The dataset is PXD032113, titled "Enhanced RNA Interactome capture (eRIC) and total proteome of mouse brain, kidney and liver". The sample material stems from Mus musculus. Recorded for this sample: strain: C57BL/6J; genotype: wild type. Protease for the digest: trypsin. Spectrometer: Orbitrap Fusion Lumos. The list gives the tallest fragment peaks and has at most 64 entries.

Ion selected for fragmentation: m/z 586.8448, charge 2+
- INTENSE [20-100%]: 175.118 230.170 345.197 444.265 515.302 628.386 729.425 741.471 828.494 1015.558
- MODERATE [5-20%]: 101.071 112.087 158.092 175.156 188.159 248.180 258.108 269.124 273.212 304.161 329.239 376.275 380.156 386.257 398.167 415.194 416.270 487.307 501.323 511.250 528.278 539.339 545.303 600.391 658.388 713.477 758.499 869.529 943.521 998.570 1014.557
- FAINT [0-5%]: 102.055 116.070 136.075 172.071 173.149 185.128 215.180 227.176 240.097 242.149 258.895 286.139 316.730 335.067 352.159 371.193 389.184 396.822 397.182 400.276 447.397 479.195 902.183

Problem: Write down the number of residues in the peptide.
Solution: The peptide has 8 residues.

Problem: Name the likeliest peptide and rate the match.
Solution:
1) (+229.16)-DVALLQER 0.95

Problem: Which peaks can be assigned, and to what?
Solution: y1 at 175.118 | y2 at 304.161 | y4 at 545.303 | y5 at 658.388 | y6 at 729.425 | y7 at 828.494 | b1 at 345.197 | b2 at 444.265 | b3 at 515.302 | b4 at 628.386 | b5 at 741.471 | b6 at 869.529 | b7 at 998.570 | y1-NH3 at 158.092 | y3-NH3 at 415.194 | y4-NH3 at 528.278 | a2 at 416.270 | a3 at 487.307 | a4 at 600.391 | a5 at 713.477 | int. AL at 185.128 | int. LL at 227.176 | int. QE-H2O at 240.097 | int. LQ at 242.149 | int. QE at 258.108 | int. LQE at 371.193 | Q immonium at 101.071 | E immonium at 102.055 | R-NH3 immonium at 112.087 | tag ion at 230.170

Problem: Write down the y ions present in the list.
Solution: y1, y2, y4, y5, y6 and y7.